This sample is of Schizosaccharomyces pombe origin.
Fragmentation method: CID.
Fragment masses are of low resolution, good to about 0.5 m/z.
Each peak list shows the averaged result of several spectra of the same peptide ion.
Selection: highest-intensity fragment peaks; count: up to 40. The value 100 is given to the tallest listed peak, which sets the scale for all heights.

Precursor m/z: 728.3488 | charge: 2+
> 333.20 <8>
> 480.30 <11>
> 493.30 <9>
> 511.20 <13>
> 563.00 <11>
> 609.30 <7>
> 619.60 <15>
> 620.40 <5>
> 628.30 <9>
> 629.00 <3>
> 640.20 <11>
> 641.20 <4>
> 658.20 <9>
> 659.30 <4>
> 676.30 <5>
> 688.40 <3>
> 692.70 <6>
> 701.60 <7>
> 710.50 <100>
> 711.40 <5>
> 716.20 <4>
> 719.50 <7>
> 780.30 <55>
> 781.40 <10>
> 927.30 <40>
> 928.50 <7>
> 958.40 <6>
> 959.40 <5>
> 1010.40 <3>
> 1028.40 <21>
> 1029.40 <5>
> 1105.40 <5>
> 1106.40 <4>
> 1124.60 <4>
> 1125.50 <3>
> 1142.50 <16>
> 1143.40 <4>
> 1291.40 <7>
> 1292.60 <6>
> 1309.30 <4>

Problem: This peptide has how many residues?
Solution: Number of residues: 12.

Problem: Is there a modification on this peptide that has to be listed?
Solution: Negative.

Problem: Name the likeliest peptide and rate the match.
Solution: EALNTFGNEFWK 99%

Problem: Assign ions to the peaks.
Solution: 333.20 [y(2)], 480.30 [y(3)], 609.30 [y(4)], 780.30 [y(6)], 927.30 [y(7)], 1028.40 [y(8)], 1142.50 [y(9)], 628.30 [y(10)++], 676.30 [b(6)], 1010.40 [y(8)-H2O], 1124.60 [y(9)-H2O], 563.00 [y(9)-H2O++], 511.20 [b(5)-H2O], 658.20 [b(6)-H2O], 958.40 [b(9)-H2O], 1105.40 [b(10)-H2O], 719.50 [p-H2O++], 781.40 [y(6) iso1], 1029.40 [y(8) iso1], 1143.40 [y(9) iso1]

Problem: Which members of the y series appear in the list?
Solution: y2, y3, y4, y6, y7, y8, y9 and y10.

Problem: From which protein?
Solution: Fatty acid synthase subunit alpha (fas2, Q10289), residues 1462 to 1473.

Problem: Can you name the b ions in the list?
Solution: b6.

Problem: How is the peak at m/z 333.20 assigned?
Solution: For m/z 333.20, the assignment is y(2): the last 2 residues (WK), charge 1+.